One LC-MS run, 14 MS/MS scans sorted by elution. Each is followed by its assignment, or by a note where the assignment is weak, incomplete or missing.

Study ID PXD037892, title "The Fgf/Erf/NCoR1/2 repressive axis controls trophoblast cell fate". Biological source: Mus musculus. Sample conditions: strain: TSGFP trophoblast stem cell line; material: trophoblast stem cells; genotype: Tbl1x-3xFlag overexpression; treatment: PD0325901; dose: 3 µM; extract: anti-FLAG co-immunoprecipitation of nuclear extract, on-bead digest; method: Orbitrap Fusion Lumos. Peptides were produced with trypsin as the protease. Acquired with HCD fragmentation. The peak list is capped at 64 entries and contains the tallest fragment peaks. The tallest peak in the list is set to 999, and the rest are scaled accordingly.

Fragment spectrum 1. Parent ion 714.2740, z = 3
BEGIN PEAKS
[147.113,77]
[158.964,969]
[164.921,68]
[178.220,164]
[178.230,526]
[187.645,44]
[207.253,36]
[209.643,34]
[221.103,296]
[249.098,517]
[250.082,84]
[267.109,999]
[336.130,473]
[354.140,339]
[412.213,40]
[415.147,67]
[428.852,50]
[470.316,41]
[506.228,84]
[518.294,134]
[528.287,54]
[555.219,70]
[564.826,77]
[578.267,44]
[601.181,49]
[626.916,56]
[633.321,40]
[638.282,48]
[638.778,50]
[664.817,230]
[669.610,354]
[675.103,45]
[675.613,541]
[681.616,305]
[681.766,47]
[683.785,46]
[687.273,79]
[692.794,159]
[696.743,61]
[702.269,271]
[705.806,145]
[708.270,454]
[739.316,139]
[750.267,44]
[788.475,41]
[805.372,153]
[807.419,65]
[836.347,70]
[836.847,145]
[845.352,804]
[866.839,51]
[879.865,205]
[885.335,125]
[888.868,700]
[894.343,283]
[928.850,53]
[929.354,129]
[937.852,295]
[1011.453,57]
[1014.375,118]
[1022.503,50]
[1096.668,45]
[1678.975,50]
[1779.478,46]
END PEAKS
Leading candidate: EHSPDSDTYHS(ph)GDDKNEK
ID confidence: 95%
Monoisotopic mass: 2139.8019 Da
Cleavages seen: 8 of 17
What each peak is:
- b2, 267.109
- y15-H3PO4++, 845.352
- y16-H3PO4++, 888.868
- b2-H2O, 249.098
- b3-H2O, 336.130
- precursor-H2O+++, 708.270
- b3, 354.140
- precursor-H3PO4+++, 681.616
- y16++, 937.852
- y15++, 894.343
- y7, 805.372
- y13-H3PO4++, 739.316
- y4, 518.294
- y15-H2O++, 885.335
- b9-H2O, 1014.375
- y9-H3PO4++, 506.228
- y11++, 687.273
- y1, 147.113
- y9++, 555.219
- PDSD internal, 415.147
- y9-H3PO4, 1011.453
- y16-H2O++, 928.850
- y11-H3PO4++, 638.282
- b7-H2O, 750.267
- y5, 633.321

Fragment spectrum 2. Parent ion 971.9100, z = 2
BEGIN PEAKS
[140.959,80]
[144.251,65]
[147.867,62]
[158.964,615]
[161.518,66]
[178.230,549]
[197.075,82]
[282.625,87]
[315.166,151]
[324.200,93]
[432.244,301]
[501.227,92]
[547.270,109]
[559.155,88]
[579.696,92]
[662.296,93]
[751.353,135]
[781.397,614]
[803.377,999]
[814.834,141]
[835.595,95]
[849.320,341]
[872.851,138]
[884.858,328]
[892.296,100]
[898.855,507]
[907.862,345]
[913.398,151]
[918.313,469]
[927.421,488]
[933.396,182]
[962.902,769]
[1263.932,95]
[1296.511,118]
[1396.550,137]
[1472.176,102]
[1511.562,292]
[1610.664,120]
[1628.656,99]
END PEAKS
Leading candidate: KADGEQDEEEKDDGEVK with a sodium ion in place of a proton (+21.982 Da) (unlocalised)
ID confidence: 90%
What each peak is:
- precursor-H2O++, 962.902
- b16++, 898.855
- y16++, 907.862
- b15++, 849.320
- y4, 432.244
- b13, 1511.562
- b3, 315.166
- y14++, 814.834
- b12, 1396.550
- y14-H2O, 1610.664
- y11-H2O, 1296.511
- y5, 547.270
- y14, 1628.656
- y6, 662.296
- b5, 501.227

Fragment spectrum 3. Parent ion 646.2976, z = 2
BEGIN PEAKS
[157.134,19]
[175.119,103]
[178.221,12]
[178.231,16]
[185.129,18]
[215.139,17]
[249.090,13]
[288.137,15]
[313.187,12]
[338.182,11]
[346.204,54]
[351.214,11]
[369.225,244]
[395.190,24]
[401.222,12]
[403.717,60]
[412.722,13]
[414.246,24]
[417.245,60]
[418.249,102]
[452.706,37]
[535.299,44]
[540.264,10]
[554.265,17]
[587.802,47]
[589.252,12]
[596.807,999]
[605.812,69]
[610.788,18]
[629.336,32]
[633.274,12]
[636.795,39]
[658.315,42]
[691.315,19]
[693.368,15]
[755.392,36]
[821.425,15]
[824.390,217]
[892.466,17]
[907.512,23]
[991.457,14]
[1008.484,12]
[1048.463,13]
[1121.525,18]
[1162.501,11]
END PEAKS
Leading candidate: EIEEVHSEYR at M+1
ID confidence: 90%
Monoisotopic mass: 1289.5888 Da
Cleavages seen: 6 of 9
What each peak is:
- b7, 824.390
- y1, 175.119
- precursor-H2O++, 636.795
- y5, 691.315
- a2, 215.139
- y4, 554.265
- y8, 1048.463
- y2, 338.182

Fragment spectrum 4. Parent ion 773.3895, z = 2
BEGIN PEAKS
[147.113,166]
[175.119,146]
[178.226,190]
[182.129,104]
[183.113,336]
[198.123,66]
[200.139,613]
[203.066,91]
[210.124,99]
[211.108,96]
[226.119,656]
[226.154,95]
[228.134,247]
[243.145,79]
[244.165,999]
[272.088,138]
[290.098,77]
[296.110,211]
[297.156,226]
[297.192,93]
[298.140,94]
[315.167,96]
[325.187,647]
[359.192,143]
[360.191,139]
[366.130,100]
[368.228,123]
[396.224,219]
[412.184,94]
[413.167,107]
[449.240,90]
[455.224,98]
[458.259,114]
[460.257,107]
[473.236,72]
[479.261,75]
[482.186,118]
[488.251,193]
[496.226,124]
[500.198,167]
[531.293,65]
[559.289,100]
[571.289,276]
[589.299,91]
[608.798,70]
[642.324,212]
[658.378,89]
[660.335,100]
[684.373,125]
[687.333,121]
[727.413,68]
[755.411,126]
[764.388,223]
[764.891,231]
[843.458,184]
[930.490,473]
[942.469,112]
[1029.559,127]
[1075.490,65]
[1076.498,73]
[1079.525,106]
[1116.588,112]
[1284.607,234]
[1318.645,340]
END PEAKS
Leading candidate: QVSDSVSGQTVVDPK
ID confidence: 99%
Monoisotopic mass: 1544.7682 Da
Cleavages seen: 11 of 14
What each peak is:
- y2, 244.165
- a2, 200.139
- y9, 930.490
- y13, 1318.645
- b2, 228.134
- b13-H2O, 1284.607
- precursor-H2O++ 13C, 764.891
- b3-H2O, 297.156
- precursor-H2O++, 764.388
- y8, 843.458
- b5-NH3, 500.198
- y1, 147.113
- y3, 359.192
- SDS-H2O internal, 272.088
- y10, 1029.559
- y4, 458.259
- y11, 1116.588
- b4-NH3, 413.167
- b2-H2O, 210.124
- b3, 315.167
- b2-NH3, 211.108
- y2-H2O, 226.154
- b4-H2O, 412.184
- b3-NH3, 298.140
- SD internal, 203.066
- y6, 658.378
- SDS internal, 290.098

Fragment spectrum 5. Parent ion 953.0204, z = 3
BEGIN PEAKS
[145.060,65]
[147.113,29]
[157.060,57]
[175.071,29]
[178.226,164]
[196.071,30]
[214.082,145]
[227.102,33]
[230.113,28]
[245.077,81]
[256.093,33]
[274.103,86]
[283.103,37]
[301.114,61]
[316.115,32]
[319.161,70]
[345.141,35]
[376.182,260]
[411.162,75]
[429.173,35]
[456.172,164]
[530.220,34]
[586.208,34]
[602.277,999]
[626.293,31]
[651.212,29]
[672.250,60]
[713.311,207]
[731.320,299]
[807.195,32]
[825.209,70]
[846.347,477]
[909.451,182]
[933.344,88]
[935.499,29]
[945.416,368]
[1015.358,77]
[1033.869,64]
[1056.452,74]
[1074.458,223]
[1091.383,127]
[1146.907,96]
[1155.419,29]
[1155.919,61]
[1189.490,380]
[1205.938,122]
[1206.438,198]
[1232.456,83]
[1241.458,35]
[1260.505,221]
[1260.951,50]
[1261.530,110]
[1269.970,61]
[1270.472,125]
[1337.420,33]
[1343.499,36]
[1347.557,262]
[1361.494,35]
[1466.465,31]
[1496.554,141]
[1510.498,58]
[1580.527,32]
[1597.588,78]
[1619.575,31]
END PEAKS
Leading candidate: GSSSGATQDSDSSATC(mmts)SADEVDEPEGGDK + a sodium ion in place of a proton (+21.982 Da) (site open)
ID confidence: 90%
What each peak is:
- y6, 602.277
- y8, 846.347
- y11, 1189.490
- y9, 945.416
- y7, 731.320
- y13, 1347.557
- y4, 376.182
- y10, 1074.458
- y7-H2O, 713.311
- y23++ 13C, 1206.438
- PEGGD internal, 456.172
- b3-H2O, 214.082
- y14, 1496.554
- y21++, 1091.383
- y25++ 13C, 1270.472
- y23++, 1205.938
- y22-NH3++, 1146.907
- SAD internal, 274.103
- y24-H2O++, 1232.456
- DE internal, 245.077
- y15, 1597.588
- b11, 1015.358
- y10-H2O, 1056.452
- y3, 319.161
- b2, 145.060
- y20++, 1033.869
- y25++, 1269.970
- y22++ 13C, 1155.919
- b4-H2O, 301.114
- b16, 1510.498
- SS-H2O internal, 157.060
- b15-H2O, 1343.499
- TQD internal, 345.141
- b15, 1361.494
- b6-H2O, 429.173
- y24++, 1241.458
- b7-H2O, 530.220
- SAD-H2O internal, 256.093
- EP internal, 227.102
- ADE internal, 316.115
- y1, 147.113
- y22++, 1155.419
- SS internal, 175.071
- TQ internal, 230.113

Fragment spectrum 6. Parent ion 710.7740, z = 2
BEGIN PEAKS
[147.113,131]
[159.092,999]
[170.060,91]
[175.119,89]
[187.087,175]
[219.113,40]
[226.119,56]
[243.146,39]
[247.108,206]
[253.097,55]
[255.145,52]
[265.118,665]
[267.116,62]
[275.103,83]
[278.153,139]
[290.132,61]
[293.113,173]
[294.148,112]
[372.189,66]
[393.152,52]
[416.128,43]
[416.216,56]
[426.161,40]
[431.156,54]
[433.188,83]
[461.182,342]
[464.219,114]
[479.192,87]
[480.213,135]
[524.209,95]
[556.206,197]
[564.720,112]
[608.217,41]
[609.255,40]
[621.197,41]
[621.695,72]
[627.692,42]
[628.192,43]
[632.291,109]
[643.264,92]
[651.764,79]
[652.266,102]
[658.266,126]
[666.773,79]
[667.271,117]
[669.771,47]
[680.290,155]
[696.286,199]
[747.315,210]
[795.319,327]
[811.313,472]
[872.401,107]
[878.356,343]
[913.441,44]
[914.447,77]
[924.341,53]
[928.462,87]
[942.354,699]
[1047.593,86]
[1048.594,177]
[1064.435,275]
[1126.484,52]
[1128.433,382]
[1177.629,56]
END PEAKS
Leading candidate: EYWMDSEGEM(ox)K
ID confidence: 95%
Monoisotopic mass: 1419.5323 Da
Cleavages seen: 8 of 10
What each peak is:
- Imm-W, 159.092
- y8, 942.354
- a2, 265.118
- y7, 811.313
- y9, 1128.433
- y8-CH4SO, 878.356
- b3-H2O, 461.182
- y9-CH4SO, 1064.435
- y7-CH4SO, 747.315
- y6, 696.286
- y9-NH3++, 556.206
- b2, 293.113
- y4, 480.213
- y1, 147.113
- y2, 294.148
- y9++, 564.720
- y6-CH4SO, 632.291
- b3, 479.192
- b2-H2O, 275.103
- y4-CH4SO, 416.216
- y8-H2O, 924.341
- y5, 609.255

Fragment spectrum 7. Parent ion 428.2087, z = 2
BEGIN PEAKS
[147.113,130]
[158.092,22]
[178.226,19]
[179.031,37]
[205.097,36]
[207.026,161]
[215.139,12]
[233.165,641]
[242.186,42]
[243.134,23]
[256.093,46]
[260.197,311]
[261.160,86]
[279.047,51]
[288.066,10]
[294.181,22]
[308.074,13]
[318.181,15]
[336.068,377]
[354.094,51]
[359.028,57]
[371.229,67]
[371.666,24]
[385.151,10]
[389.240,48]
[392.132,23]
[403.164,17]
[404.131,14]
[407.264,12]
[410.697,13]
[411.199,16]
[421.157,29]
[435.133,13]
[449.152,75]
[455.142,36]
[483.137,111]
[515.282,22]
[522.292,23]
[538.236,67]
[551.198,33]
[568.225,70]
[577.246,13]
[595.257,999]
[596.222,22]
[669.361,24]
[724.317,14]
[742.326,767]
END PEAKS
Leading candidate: LFGC(mmts)ELK
ID confidence: 99%
Monoisotopic mass: 854.4030 Da
Cleavages seen: 6 of 6
What each peak is:
- y5, 595.257
- y6, 742.326
- a2, 233.165
- GC(mmts)E internal, 336.068
- y2, 260.197
- GC(mmts) internal, 207.026
- y1, 147.113
- FGC(mmts)E internal, 483.137
- b2, 261.160
- GC(mmts)EL internal, 449.152
- a5, 568.225
- y4, 538.236
- y3-H2O, 371.229
- C(mmts)E internal, 279.047
- FGC(mmts) internal, 354.094
- y3, 389.240
- y2-H2O, 242.186
- GC(mmts)-CO internal, 179.031
- FG internal, 205.097
- y6++, 371.666
- EL internal, 243.134
- C(mmts)EL internal, 392.132
- b5, 596.222
- b3, 318.181
- y6-H2O, 724.317
- y5-H2O, 577.246
- EL-CO internal, 215.139

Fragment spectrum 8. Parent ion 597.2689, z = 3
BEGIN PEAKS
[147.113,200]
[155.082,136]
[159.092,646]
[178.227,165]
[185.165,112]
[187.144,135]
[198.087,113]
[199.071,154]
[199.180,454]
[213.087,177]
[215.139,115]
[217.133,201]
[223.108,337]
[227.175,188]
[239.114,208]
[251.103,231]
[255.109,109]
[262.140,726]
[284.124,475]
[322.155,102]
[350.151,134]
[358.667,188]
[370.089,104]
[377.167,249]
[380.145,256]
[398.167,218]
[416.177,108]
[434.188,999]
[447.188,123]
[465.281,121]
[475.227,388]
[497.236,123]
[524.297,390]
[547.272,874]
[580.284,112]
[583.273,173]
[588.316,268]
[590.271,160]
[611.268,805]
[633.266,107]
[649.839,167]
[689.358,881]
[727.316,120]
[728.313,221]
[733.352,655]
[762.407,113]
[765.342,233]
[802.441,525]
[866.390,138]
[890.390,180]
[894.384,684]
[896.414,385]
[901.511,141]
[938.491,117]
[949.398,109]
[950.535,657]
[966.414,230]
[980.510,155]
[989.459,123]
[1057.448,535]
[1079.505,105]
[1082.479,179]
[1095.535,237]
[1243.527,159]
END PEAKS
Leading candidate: KYC(mmts)GLPGEYWLGN(deam)DK
ID confidence: 99%
Monoisotopic mass: 1788.7851 Da
Cleavages seen: 10 of 14
What each peak is:
- y4, 434.188
- y5, 547.272
- b5, 611.268
- y2, 262.140
- b8, 894.384
- y6, 733.352
- Imm-W, 159.092
- b9, 1057.448
- PGE internal, 284.124
- y7, 896.414
- y3, 377.167
- b7, 765.342
- y1, 147.113
- y6-NH3++, 358.667
- y9, 1082.479
- a5, 583.273
- y10++, 590.271
- b10, 1243.527
- a8, 866.390
- PG internal, 155.082
- YW internal, 350.151
- PGEY internal, 447.188
- y4-H2O, 416.177
- PGEYW internal, 633.266
- YC(mmts)G internal, 370.089
- YW-CO internal, 322.155

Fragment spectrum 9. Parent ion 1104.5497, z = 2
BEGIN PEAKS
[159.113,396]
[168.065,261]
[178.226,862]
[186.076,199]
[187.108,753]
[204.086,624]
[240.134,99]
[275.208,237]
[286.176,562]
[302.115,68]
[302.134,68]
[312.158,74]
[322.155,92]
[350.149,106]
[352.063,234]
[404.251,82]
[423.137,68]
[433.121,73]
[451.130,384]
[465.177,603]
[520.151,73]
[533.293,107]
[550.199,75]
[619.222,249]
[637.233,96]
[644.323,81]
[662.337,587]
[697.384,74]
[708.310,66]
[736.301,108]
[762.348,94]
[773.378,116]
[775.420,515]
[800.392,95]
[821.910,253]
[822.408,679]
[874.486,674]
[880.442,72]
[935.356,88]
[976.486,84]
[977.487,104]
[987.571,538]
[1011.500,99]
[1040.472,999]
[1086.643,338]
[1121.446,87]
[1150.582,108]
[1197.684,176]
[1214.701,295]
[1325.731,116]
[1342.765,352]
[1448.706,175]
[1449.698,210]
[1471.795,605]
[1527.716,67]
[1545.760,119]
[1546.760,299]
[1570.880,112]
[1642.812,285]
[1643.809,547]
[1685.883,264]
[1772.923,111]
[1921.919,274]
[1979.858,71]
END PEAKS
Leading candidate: SVVC(mmts)SDVEQQVIVIEEEKK at M+1
ID confidence: 99%
Monoisotopic mass: 2206.0861 Da
Cleavages seen: 16 of 18
What each peak is:
- b2, 187.108
- y7, 874.486
- y12, 1471.795
- y5, 662.337
- b3, 286.176
- y8, 987.571
- y6, 775.420
- a2, 159.113
- VC(mmts)SD internal, 451.130
- y11, 1342.765
- y9, 1086.643
- b14 13C, 1546.760
- y10, 1214.701
- y16, 1921.919
- y14, 1685.883
- b6-H2O, 619.222
- y2, 275.208
- C(mmts)SD internal, 352.063
- y10-NH3, 1197.684
- b14, 1545.760
- y11-NH3, 1325.731
- y13, 1570.880
- y15, 1772.923
- b7, 736.301
- y4, 533.293
- b6, 637.233
- b10, 1121.446
- y3, 404.251
- y5-H2O, 644.323
- SDV internal, 302.134
- a7, 708.310

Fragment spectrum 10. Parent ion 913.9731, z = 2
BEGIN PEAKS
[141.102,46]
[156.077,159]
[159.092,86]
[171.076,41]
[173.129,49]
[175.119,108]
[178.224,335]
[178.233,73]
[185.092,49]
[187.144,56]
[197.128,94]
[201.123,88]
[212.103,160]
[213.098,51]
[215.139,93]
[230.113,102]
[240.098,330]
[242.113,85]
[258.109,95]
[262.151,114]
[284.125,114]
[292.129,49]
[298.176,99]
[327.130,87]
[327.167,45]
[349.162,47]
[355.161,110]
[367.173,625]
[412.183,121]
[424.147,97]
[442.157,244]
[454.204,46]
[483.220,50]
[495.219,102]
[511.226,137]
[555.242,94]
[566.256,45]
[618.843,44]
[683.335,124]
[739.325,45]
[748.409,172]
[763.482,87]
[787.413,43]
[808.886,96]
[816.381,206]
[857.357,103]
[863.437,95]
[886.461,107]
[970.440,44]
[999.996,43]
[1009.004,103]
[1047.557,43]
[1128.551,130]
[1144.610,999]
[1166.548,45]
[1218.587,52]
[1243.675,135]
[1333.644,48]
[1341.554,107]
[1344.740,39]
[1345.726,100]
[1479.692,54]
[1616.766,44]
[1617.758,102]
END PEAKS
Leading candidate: APGEQTVPALN(deam)LQNAFR
ID confidence: 98%
Monoisotopic mass: 1825.9323 Da
Cleavages seen: 8 of 16
What each peak is:
- y10, 1144.610
- y6, 748.409
- y11, 1243.675
- b7, 683.335
- PGEQ internal, 412.183
- PGE internal, 284.125
- b4, 355.161
- y1, 175.119
- TVP internal, 298.176
- y7, 863.437
- b5, 483.220
- a2, 141.102
- b6-H2O, 566.256
- a4, 327.167
- y9, 1047.557

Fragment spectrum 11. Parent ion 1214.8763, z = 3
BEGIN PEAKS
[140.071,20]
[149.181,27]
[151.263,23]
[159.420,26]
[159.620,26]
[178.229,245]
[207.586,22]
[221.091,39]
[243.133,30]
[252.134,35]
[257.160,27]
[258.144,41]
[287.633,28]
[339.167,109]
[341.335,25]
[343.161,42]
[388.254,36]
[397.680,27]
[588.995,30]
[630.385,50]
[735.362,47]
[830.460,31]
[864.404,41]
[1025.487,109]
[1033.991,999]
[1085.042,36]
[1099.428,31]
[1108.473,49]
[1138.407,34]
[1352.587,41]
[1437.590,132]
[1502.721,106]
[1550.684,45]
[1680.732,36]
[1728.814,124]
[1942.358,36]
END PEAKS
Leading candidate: VENMDISDEEDGGALPPGSPEGLEEDEAELELQK at M+1
ID confidence: 60%
Lower-ranked matches: anything else (40%)
What each peak is:
- y19++, 1033.991
- y15, 1728.814
- PPGS internal, 339.167
- y19-NH3++, 1025.487
- y13, 1502.721
- y5, 630.385
- b3, 343.161
- y2-NH3, 258.144
- y3, 388.254
- PPG internal, 252.134
- y7, 830.460
- LE internal, 243.133
- y2-H2O, 257.160

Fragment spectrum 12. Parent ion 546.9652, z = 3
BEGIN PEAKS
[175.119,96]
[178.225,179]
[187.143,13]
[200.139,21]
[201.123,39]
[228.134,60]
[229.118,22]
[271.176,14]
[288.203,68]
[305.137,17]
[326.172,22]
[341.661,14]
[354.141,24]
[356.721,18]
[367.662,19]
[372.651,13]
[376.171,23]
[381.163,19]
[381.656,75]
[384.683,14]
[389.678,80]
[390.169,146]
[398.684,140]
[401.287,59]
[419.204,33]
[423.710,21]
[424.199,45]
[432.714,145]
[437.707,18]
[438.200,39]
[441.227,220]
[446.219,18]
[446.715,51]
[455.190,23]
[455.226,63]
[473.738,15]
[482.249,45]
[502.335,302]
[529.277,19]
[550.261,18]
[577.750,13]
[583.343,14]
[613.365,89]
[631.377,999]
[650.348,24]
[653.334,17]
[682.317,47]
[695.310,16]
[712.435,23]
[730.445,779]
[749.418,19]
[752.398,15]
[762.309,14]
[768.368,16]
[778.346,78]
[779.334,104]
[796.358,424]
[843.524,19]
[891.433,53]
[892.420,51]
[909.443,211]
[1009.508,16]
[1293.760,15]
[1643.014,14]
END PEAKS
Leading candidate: TN(deam)HTLNNLVETLLR
ID confidence: 95%
Monoisotopic mass: 1637.8737 Da
Cleavages seen: 10 of 13
What each peak is:
- y5, 631.377
- y6, 730.445
- b7, 796.358
- y4, 502.335
- b8, 909.443
- b7-NH3++, 390.169
- b7++, 398.684
- b7-NH3, 779.334
- y1, 175.119
- y5-H2O, 613.365
- b7-H2O++, 389.678
- b7-H2O, 778.346
- y2, 288.203
- b8++, 455.226
- LN internal, 228.134
- y3, 401.287
- b8-H2O, 891.433
- b8-NH3++, 446.715
- b8-NH3, 892.420
- b6, 682.317
- VE-CO internal, 201.123
- b3, 354.141
- y6-H2O, 712.435
- b4, 455.190
- VE internal, 229.118
- LN-CO internal, 200.139
- y7, 843.524
- b5-H2O, 550.261
- y6-H2O++, 356.721
- b8-H2O++, 446.219
- a7, 768.368
- y2-NH3, 271.176
- b6++, 341.661

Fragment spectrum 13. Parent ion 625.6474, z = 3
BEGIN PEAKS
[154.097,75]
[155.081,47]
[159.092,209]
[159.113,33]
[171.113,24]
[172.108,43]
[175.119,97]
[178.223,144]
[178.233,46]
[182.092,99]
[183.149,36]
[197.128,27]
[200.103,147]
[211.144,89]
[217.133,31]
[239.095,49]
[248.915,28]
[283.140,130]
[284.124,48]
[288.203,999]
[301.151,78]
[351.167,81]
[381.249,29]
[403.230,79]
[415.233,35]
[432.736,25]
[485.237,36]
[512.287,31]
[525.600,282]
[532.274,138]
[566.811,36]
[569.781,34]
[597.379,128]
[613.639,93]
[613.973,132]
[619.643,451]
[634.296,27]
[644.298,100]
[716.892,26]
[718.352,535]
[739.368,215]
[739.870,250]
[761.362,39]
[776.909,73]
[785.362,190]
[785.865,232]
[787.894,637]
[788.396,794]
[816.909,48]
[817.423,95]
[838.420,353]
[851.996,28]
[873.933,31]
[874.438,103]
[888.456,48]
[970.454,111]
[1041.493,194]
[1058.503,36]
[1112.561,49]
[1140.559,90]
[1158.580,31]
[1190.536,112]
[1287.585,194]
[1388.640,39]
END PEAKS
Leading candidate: QATPPIELDAVWEDIR, carrying a sodium ion in place of a proton (+21.982 Da) at an undetermined site
ID confidence: 90%
What each peak is:
- y2, 288.203
- y13++ 13C, 788.396
- y13++, 787.894
- y5, 718.352
- precursor-H2O+++, 619.643
- y14++, 838.420
- y13+++, 525.600
- y12++ 13C, 739.870
- y12++, 739.368
- Imm-W, 159.092
- b10-NH3, 1041.493
- b2, 200.103
- y4, 532.274
- b3-H2O, 283.140
- b9-NH3, 970.454
- b2-H2O, 182.092
- y1, 175.119
- y6, 817.423
- b11-NH3, 1140.559
- PI internal, 211.144
- y5-NH3++, 351.167
- y3, 403.230
- b3, 301.151
- y7, 888.456
- b3-NH3, 284.124
- a2, 172.108
- PI-CO internal, 183.149
- b10, 1058.503
- y9++, 569.781
- y15++, 873.933
- y10++, 634.296
- AV internal, 171.113

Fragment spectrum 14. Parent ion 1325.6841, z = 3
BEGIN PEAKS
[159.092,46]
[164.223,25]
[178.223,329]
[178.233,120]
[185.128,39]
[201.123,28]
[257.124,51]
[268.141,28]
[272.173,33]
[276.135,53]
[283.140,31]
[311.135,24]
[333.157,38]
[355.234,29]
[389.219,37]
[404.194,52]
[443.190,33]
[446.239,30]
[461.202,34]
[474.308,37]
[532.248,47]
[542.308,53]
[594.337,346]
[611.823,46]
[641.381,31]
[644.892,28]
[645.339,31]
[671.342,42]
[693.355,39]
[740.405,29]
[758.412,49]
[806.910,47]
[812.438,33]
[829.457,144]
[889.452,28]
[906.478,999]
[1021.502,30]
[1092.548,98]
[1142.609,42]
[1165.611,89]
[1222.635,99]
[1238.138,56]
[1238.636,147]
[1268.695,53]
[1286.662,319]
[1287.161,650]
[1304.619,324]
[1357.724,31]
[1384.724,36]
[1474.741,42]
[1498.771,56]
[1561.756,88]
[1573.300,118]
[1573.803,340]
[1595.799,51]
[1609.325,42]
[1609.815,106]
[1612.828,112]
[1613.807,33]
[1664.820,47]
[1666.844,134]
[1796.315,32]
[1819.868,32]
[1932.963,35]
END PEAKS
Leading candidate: ALIGFQQAPFSELPPPIHVLQ(deam)ESGLPDADPSQPPGAPR
ID confidence: 60%
Lower-ranked matches: ALIGFQQAPFSELPPPIHVLQESGLPDADPSQPPGAPR at M+1 (25%); anything else (15%)
What each peak is, assuming the first:
- y9, 906.478
- y25++, 1287.161
- y6, 594.337
- y30++, 1573.803
- y13, 1304.619
- y24++, 1238.636
- b8, 829.457
- y31++ 13C, 1609.815
- y11, 1092.548
- y16, 1561.756
- FQ internal, 276.135
- PPPIH internal, 542.308
- FQQ internal, 404.194
- QQ internal, 257.124
- b7, 758.412
- y32-NH3++, 1664.820
- b11-H2O, 1142.609
- y31++, 1609.325
- y15, 1474.741
- PFSELP internal, 671.342
- b2, 185.128
- GFQ internal, 333.157
- b26++, 1384.724
- y19, 1932.963
- PFSE internal, 461.202
- b8-NH3, 812.438
- y2, 272.173
- y18, 1819.868
- PPPIHV internal, 641.381
- y10, 1021.502
- IGFQ internal, 446.239
- b7-H2O, 740.405
- b4, 355.234
- y9-NH3, 889.452